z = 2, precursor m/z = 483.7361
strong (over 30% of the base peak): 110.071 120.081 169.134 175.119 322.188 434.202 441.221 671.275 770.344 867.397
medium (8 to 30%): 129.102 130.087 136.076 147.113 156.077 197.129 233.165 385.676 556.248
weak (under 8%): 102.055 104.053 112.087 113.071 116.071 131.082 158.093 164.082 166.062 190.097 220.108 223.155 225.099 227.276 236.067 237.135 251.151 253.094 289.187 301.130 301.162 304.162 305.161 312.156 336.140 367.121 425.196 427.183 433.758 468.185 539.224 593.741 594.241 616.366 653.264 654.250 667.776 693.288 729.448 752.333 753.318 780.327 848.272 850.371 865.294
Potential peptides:
- VPVDDHER	99%
Molecular formula: C40H63N13O15; Theoretical neutral mass: 965.4567 Da; Bonds covered: 7 of 7; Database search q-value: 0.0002; Order taken from the database: none
Labelled peaks: immonium E = 102.055; immonium H = 110.071; immonium R-NH3 = 112.087; y1-NH3 = 158.093; a2 = 169.134; y1 = 175.119; b2 = 197.129; int. DH-CO = 225.099; int. DH = 253.094; y2 = 304.162; int. PVD = 312.156; y5(2+) = 336.140; y6(2+) = 385.676; y7-H2O(2+) = 425.196; int. PVDD = 427.183; y7(2+) = 434.202; y3 = 441.221; y4-NH3 = 539.224; y4 = 556.248; y5-H2O = 653.264; y5-NH3 = 654.250; y5 = 671.275; int. PVDDHE = 693.288; y6-H2O = 752.333; y6-NH3 = 753.318; y6 = 770.344; y7-NH3 = 850.371; y7 = 867.397

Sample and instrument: For digestion, trypsin was used. How were the ions fragmented? By HCD.